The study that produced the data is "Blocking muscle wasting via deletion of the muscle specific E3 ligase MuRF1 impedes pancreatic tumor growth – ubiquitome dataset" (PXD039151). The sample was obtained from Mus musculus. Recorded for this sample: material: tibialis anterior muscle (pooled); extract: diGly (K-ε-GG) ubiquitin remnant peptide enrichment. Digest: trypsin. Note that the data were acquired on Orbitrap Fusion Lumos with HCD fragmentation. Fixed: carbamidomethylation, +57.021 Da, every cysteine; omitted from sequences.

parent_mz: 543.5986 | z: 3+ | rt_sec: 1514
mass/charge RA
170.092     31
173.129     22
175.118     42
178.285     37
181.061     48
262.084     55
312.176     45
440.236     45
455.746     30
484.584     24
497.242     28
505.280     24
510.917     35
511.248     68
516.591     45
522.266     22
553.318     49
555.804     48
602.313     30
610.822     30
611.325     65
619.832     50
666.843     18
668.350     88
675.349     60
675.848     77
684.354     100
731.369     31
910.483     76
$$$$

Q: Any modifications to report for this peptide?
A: Yes - oxidation on M2 and a diglycine remnant of ubiquitin on K7.

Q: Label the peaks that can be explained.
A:
y1	175.118
y2	312.176
y3	440.236
y4	553.318
y5	668.350
y6	910.483
y6^2	455.746
y7^2	505.280
y8^2	555.804
y9^2	619.832
y10^2	684.354
b2	262.084
y9-H2O^2	610.822
y9-NH3^2	611.325
y10-H2O^2	675.349
prec-CH4SO^3	522.266
y10-H2O^2+i	675.848

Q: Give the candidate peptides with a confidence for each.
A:
#1 NM[+15.9949]EQTVK[+114.0429]DLQHR | near certain, 99%

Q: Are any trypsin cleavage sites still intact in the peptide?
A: It has none.

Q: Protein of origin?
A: Myosin-4 (Myh4, Q5SX39), residues 1789 to 1800; number of other genes with the same peptide: 1.

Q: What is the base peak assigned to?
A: m/z 684.354 = y10^2; the last 10 residues (EQTVKDLQHR), charge 2+.